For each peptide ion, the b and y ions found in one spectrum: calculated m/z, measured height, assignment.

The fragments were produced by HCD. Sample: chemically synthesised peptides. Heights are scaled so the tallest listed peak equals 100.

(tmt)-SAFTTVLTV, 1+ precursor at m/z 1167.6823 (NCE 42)
219.134  3 (y2)
317.202  81 (b1)
388.239  100 (b2)
535.308  80 (b3)
636.355  67 (b4)
737.403  41 (b5)
836.472  7 (b6)

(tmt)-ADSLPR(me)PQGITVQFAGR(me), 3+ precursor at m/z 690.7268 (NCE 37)
189.135  11 (y1)
246.156  3 (y2)
301.207  3 (b1)
317.193  1 (y3)
416.234  12 (b2)
442.264  4 (b6++)
464.262  2 (y4)
503.266  8 (b3)
583.330  1 (b9++)
592.320  3 (y5)
594.330  4 (y11++)
616.350  15 (b4)
639.872  2 (b10++)
690.396  10 (b11++)
691.389  100 (y6)
713.403  1 (b5)
727.915  3 (y13++)
739.930  6 (b12++)
792.436  6 (y7)
803.959  10 (b13++)
827.973  12 (y15++)
877.494  3 (b14++)
885.487  2 (y16++)
905.520  1 (y8)
913.012  2 (b15++)
941.523  2 (b16++)
962.542  5 (y9)
1090.600  1 (y10)
1187.653  7 (y11)

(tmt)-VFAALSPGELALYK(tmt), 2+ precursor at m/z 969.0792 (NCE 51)
329.239  100 (b1)
376.276  18 (y1)
476.307  75 (b2)
539.339  10 (y2)
547.344  65 (b3)
618.381  36 (b4)
652.423  3 (y3)
723.460  2 (y4)
731.465  7 (b5)
818.497  4 (b6)

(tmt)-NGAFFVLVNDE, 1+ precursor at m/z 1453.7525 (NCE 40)
344.213  28 (b1)
401.235  44 (b2)
472.272  95 (b3)
619.340  100 (b4)
766.409  62 (b5)
865.477  14 (b6)
978.561  3 (b7)

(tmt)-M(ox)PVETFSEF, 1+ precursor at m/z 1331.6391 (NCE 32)
377.206  100 (b1)
474.258  7 (b2)
573.327  28 (b3)
630.277  6 (y5)
702.369  37 (b4)
803.417  30 (b5)
950.485  21 (b6)
955.441  50 (y8)
1037.517  12 (b7)
1166.560  10 (b8)

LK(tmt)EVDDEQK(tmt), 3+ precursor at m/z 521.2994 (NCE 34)
236.178  10 (b2++)
252.671  5 (y2++)
300.700  17 (b3++)
350.234  10 (b4++)
376.276  96 (y1)
407.747  13 (b5++)
465.261  7 (b6++)
471.349  53 (b2)
504.334  81 (y2)
600.392  100 (b3)
633.377  31 (y3)
699.460  18 (b4)
748.404  34 (y4)
863.431  58 (y5)
929.514  10 (b6)
1058.557  6 (b7)

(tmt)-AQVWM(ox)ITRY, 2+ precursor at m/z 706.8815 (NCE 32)
182.081  5 (y1)
301.207  60 (b1)
338.182  14 (y2)
429.266  83 (b2)
439.230  19 (y3)
528.334  96 (b3)
552.314  19 (y4)
616.345  37 (b8++)
714.414  100 (b4)
861.449  62 (b5)
885.429  26 (y6)
974.533  24 (b6)
984.497  13 (y7)
1075.581  14 (b7)
1112.556  23 (y8)

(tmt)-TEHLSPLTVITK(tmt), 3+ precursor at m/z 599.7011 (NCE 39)
299.163  34 (b3++)
331.218  7 (b1)
355.705  12 (b4++)
376.276  49 (y1)
399.221  71 (b5++)
447.748  34 (b6++)
460.260  34 (b2)
477.323  100 (y2)
504.290  12 (b7++)
554.814  5 (b8++)
590.407  78 (y3)
597.319  65 (b3)
604.348  2 (b9++)
689.476  32 (y4)
710.403  33 (b4)
711.414  10 (b11++)
790.524  36 (y5)
797.435  55 (b5)
903.608  6 (y6)
1000.660  7 (y7)
1007.572  2 (b7)
1087.692  2 (y8)

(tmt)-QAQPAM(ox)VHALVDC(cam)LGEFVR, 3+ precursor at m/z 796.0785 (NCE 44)
120.081  19 (imm F)
175.119  34 (y1)
274.187  3 (y2)
358.229  26 (b1)
421.256  11 (y3)
429.266  31 (b2)
554.792  4 (b8++)
557.324  100 (b3)
590.311  4 (b9++)
607.320  4 (y5)
654.377  6 (b4)
720.404  4 (y6)
725.414  36 (b5)
872.450  15 (b6)
880.435  25 (y7)
971.518  7 (b7)
995.461  10 (y8)
1094.530  11 (y9)
1207.614  13 (y10)
1278.651  15 (y11)
1415.710  4 (y12)

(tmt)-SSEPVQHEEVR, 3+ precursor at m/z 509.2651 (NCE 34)
175.119  22 (y1)
274.187  21 (y2)
335.169  32 (y5++)
403.230  9 (y3)
404.234  9 (b2)
497.259  16 (y8++)
497.761  13 (b7++)
532.273  31 (y4)
533.277  100 (b3)
562.283  6 (b8++)
626.804  11 (b9++)
630.330  8 (b4)
669.331  48 (y5)
676.338  5 (b10++)
729.398  31 (b5)
797.390  31 (y6)
857.457  21 (b6)
896.458  4 (y7)

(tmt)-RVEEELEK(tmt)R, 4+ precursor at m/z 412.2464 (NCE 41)
175.119  99 (y1)
193.639  30 (b1++)
243.174  3 (b2++)
266.692  81 (y2++)
307.695  40 (b3++)
331.213  10 (y3++)
372.216  48 (b4++)
386.271  10 (b1)
387.755  30 (y4++)
436.737  100 (b5++)
452.277  27 (y5++)
491.289  16 (b8+++)
493.279  20 (b6++)
516.798  22 (y6++)
557.801  27 (b7++)
581.319  16 (y7++)
614.382  6 (b3)
630.854  15 (y8++)
743.425  8 (b4)
872.468  23 (b5)
985.552  4 (b6)
1114.594  5 (b7)

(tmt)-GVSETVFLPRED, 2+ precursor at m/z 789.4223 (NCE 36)
287.192  70 (b1)
386.260  50 (b2)
419.188  6 (y3)
473.292  24 (b3)
516.241  67 (y4)
602.335  50 (b4)
629.325  18 (y5)
646.330  2 (y11++)
658.382  27 (b10++)
703.382  82 (b5)
722.904  16 (b11++)
776.394  20 (y6)
802.451  100 (b6)
875.462  10 (y7)
949.519  80 (b7)
976.510  22 (y8)
1062.603  26 (b8)
1105.552  7 (y9)
1192.584  21 (y10)
1291.653  9 (y11)

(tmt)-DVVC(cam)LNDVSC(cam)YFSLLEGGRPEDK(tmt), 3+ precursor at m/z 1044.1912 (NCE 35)
345.197  81 (b1)
376.276  100 (y1)
444.266  69 (b2)
491.303  19 (y2)
494.275  38 (y7++)
543.334  81 (b3)
558.796  8 (y8++)
615.338  8 (y9++)
671.880  8 (y10++)
703.365  58 (b4)
715.396  15 (y11++)
717.398  50 (y4)
788.930  8 (y12++)
816.449  31 (b5)
870.462  12 (y13++)
930.492  23 (b6)
950.477  12 (y14++)
987.542  31 (y7)
993.993  19 (y15++)
1045.519  96 (b7)
1101.041  12 (y17++)
1116.585  23 (y8)
1144.587  31 (b8)
1158.062  27 (y18++)
1207.588  15 (b19++)
1214.604  23 (y19++)
1229.669  27 (y9)
1231.619  19 (b9)
1294.620  27 (y20++)
1320.635  8 (b21++)
1342.753  15 (y10)
1344.154  12 (y21++)
1378.149  23 (b22++)
1391.650  12 (b10)
1393.688  12 (y22++)
1429.785  23 (y11)
1576.853  19 (y12)
1739.917  15 (y13)
1899.947  4 (y14)
1986.979  12 (y15)